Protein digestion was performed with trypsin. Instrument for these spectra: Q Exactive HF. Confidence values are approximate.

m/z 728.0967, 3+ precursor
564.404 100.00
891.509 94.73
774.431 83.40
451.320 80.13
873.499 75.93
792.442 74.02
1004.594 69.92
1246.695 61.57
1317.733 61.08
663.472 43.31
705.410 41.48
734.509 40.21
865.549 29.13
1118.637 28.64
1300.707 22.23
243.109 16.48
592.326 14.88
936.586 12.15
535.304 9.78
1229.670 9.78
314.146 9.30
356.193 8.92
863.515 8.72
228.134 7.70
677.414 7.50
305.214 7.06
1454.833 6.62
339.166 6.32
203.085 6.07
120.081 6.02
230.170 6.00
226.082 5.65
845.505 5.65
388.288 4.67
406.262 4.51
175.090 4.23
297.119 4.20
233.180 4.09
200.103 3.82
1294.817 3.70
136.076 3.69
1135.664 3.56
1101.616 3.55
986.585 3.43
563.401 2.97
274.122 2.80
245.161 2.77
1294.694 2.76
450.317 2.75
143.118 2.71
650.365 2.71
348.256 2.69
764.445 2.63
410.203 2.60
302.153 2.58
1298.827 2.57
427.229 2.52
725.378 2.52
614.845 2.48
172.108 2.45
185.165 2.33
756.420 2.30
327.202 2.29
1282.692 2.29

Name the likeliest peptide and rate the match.
(tmtpro)-TEGLSVLNQAMAVIK(tmtpro)
How sure: near certain

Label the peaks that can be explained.
451.320 y1, 564.404 y2, 663.472 y3, 734.509 y4, 865.549 y5, 936.586 y6, 406.262 b1, 535.304 b2, 592.326 b3, 705.410 b4, 792.442 b5, 891.509 b6, 1004.594 b7, 1118.637 b8, 1246.695 b9, 1317.733 b10, 774.431 b5-H2O, 873.499 b6-H2O, 986.585 b7-H2O, 1101.616 b8-NH3, 1229.670 b9-NH3, 1300.707 b10-NH3, 677.414 a4, 764.445 a5, 863.515 a6, 172.108 internal QA-CO, 175.090 internal AM-CO, 200.103 internal QA, 203.085 internal AM, 228.134 internal LN, 243.109 internal NQ, 274.122 internal AMA, 302.153 internal MAV, 314.146 internal NQA, 327.202 internal VLN, 356.193 internal LNQ, 427.229 internal LNQA, 305.214 cleaved tag

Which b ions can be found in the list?
b1, b2, b3, b4, b5, b6, b7, b8, b9 and b10.